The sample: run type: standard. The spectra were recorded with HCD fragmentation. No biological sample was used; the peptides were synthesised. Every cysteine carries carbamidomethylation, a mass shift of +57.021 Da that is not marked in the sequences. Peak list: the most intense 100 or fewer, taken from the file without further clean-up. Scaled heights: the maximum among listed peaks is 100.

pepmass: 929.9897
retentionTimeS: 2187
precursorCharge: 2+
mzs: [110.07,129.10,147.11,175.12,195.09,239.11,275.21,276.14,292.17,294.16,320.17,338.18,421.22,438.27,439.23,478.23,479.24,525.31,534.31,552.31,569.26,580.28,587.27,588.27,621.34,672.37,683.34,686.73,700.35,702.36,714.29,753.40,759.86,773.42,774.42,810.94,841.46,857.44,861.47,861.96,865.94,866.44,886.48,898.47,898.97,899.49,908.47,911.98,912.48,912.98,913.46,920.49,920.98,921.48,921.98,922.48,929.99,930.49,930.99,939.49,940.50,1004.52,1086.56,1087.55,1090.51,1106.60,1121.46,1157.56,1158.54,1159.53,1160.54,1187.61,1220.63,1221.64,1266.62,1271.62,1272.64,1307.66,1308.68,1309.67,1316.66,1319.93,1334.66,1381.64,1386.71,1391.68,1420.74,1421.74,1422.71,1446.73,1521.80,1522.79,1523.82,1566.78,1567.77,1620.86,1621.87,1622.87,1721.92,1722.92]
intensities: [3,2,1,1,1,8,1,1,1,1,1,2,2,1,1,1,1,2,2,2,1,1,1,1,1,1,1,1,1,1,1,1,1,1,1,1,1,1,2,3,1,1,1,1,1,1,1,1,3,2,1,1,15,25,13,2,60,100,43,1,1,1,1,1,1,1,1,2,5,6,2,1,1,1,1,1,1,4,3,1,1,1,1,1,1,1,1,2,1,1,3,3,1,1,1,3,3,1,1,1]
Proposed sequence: HTVTLSNSVFTFSYKK
Confidence: 0.99
Modified residues: none; Error: +1.3 ppm; Intensity explained: 85%; Backbone bonds with an ion: 14 of 15; Residues the ladder does not order: S8-V9
Marked peaks: 110.07 [imm(H)], 129.10 [y1-H2O+], 147.11 [y1+], 239.11 [b2+], 275.21 [y2+], 292.17 [YK internal], 320.17 [b3-H2O+], 338.18 [b3+], 421.22 [b4-H2O+], 438.27 [y3+], 439.23 [b4+], 525.31 [y4+], 534.31 [b5-H2O+], 552.31 [b5+], 621.34 [b6-H2O+], 672.37 [y5+], 702.36 [b13-H2O++], 753.40 [b7+], 773.42 [y6+], 774.42 [y6+ isotope], 810.94 [y14++], 861.47 [y15++], 861.96 [y15++ isotope], 920.49 [y7+], 920.98 [prec-H2O++], 921.48 [prec-NH3++], 921.98 [prec-NH3++ isotope], 922.48 [prec-NH3++ 2nd isotope], 929.99 [prec++], 930.49 [prec++ isotope], 930.99 [prec++ 2nd isotope], 939.49 [b9+], 940.50 [b9+ isotope], 1086.56 [b10+], 1106.60 [y9+], 1187.61 [b11+], 1220.63 [y10+], 1221.64 [y10+ isotope], 1307.66 [y11+], 1316.66 [b12-H2O+], 1334.66 [b12+], 1420.74 [y12+], 1421.74 [y12+ isotope], 1521.80 [y13+], 1566.78 [b14-H2O+], 1567.77 [b14-NH3+], 1620.86 [y14+], 1621.87 [y14+ isotope], 1622.87 [y14+ 2nd isotope], 1721.92 [y15+], 1722.92 [y15+ isotope]